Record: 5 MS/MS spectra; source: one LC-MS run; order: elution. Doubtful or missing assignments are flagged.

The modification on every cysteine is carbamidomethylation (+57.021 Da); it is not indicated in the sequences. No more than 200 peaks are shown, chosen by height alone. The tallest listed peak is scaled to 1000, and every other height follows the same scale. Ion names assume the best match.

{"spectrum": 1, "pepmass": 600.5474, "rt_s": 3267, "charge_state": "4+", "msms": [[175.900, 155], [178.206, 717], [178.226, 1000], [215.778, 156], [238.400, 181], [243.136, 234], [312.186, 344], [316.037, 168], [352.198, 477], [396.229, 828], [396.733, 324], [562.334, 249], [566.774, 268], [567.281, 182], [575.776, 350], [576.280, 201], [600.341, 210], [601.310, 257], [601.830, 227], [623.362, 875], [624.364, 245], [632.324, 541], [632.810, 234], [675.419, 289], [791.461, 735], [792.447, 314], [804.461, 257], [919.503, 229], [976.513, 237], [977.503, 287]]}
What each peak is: y4 (623.362); y6 2+ (396.229); y6 (791.461); y10 2+ (632.324); b3 (352.198); y9 2+ (575.776); y4 2+ (312.186); y6 2+ isotope (396.733); b6 (675.419); y9-H2O 2+ (566.774); b7 (804.461); b5 (562.334); y4 isotope (624.364); b9 (976.513); LE internal (243.136); b8 (919.503); y9 2+ isotope (576.280)
ID: TLHPLLEDGCIEDDPAPHK(gg)K - fairly confident
Share of listed intensity explained: 62%
Protein: E3 ubiquitin-protein ligase RNF213 (RNF213, Q63HN8)
Position in protein: 2859-2878
Measured neutral mass: 2398.160 Da

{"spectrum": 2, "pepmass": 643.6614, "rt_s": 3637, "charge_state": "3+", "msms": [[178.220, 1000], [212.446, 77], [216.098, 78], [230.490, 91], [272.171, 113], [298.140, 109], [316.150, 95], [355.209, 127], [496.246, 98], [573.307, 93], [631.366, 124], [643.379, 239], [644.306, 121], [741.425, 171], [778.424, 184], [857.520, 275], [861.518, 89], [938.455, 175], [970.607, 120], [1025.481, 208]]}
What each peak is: y8 (1025.481); y6 (778.424); y7 (938.455); b6 (741.425); y3 (355.209); y12 3+ (496.246)
ID: K(gg)ISQLGYSCFYIHAK - fairly confident
Share of listed intensity explained: 27%
Protein: Probable ATP-dependent RNA helicase DDX6 (DDX6, P26196)
Position in protein: 353-367
Measured neutral mass: 1927.962 Da

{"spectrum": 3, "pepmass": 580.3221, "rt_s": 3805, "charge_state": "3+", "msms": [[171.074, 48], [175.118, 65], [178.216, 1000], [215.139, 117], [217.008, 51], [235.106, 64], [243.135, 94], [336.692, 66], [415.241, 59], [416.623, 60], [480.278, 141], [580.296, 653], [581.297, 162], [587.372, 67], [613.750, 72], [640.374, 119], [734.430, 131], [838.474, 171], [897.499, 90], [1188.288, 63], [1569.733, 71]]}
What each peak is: y8 (838.474); y6 (640.374); a2 (215.139); b2 (243.135); y1 (175.118)
ID: LEVSMVK(gg)PTPGLTPR - fairly confident
Share of listed intensity explained: 17%
Protein: Borealin (CDCA8, Q53HL2)
Position in protein: 177-191
Measured neutral mass: 1737.944 Da

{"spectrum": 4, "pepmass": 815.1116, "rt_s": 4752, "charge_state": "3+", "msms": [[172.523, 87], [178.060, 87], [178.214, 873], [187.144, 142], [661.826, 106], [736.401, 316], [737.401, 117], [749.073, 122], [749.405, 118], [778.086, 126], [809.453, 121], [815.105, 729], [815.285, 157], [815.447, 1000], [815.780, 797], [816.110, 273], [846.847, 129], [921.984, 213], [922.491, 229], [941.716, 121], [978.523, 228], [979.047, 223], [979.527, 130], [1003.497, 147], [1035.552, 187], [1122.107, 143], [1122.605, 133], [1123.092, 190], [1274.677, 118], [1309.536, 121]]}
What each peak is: parent 3+ (815.105); y5 (736.401); y15 2+ isotope (922.491); y7 (978.523); y15 2+ (921.984); y8 (1035.552); y19 2+ (1122.107); y19 2+ isotope (1122.605); y7 isotope (979.527); y5 isotope (737.401)
ID: LSSSIIHEIDSILGNKPYSK(gg)K - leaning; LSSSIIHEIDSILGNKPYSKK(gg) - doubtful
Protein: Voltage-gated potassium channel subunit beta-2 (KCNAB2, Q13303)
Position in protein: 343-363
Measured neutral mass: 2442.313 Da

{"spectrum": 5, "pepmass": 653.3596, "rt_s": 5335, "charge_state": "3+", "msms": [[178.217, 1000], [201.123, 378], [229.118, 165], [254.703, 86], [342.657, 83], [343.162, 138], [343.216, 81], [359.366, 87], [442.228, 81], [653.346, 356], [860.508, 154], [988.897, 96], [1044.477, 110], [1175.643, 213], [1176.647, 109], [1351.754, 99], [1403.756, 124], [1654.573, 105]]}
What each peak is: a2 (201.123); y9 (1175.643); b2 (229.118); y6 (860.508); NID internal (343.162); y11 (1403.756); y9 isotope (1176.647); b4 (442.228)
ID: DIVNIDISEVVIK(gg)QMK - leaning; DIVNIDISEVVIKQMK(gg) - doubtful
Protein: eEF1A lysine and N-terminal methyltransferase (METTL13, Q8N6R0)
Position in protein: 73-88
Measured neutral mass: 1957.057 Da

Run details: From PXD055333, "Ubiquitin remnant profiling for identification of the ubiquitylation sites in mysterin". Sample from Homo sapiens. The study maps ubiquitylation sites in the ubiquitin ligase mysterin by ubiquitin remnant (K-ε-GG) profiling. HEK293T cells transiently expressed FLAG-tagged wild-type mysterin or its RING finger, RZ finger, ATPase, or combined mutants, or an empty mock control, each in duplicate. Peptides were produced with trypsin as the protease. Note that the data were acquired on Orbitrap Fusion Lumos with HCD fragmentation.